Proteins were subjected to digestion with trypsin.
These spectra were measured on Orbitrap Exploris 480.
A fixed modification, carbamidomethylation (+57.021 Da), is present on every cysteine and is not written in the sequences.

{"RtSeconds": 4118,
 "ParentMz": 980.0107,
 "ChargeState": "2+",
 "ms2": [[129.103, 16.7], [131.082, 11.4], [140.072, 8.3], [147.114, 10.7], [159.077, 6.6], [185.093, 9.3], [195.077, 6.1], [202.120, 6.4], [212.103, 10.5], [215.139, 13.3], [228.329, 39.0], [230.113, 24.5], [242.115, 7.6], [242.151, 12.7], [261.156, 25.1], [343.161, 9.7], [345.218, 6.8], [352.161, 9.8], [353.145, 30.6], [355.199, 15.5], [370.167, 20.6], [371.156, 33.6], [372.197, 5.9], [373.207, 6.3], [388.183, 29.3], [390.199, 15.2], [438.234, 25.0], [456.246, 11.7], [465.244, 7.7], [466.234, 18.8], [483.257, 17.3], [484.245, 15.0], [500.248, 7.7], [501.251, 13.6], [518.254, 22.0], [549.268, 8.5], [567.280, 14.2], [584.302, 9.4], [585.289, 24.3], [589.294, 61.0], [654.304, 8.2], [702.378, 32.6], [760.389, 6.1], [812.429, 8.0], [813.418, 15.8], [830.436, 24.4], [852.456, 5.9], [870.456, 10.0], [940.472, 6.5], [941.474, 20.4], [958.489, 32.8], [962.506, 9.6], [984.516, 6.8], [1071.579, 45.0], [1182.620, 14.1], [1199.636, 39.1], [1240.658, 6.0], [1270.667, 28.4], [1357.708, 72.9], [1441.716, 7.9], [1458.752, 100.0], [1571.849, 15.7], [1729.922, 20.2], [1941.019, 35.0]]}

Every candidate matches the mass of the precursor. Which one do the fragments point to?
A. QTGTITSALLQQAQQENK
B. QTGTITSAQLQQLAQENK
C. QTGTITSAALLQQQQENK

The answer is B. Matched ions (b and y): 13 for A, 18 for B and 13 for C.

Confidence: very high
Explained peaks: {"1458.752": "y13", "1357.708": "y12", "589.294": "y5", "1071.579": "y9", "1199.636": "y10", "371.156": "b4-NH3", "958.489": "y8", "702.378": "y6", "388.183": "b4", "1270.667": "y11", "261.156": "y2", "230.113": "b2", "830.436": "y7", "585.289": "b6-NH3", "518.254": "y4", "370.167": "b4-H2O", "941.474": "y8-NH3", "1729.922": "y16", "483.257": "b5-H2O", "129.103": "y1-H2O", "813.418": "y7-NH3", "1571.849": "y14", "390.199": "y3", "484.245": "b5-NH3", "1182.620": "y10-NH3", "215.139": "int TI", "242.151": "int QL", "131.082": "int TG-CO", "147.114": "y1", "212.103": "b2-H2O", "584.302": "b6-H2O", "812.429": "y7-H2O", "1441.716": "y13-NH3", "500.248": "y4-H2O", "159.077": "int TG", "940.472": "y8-H2O", "202.120": "a2", "373.207": "int TGTI", "760.389": "b8"}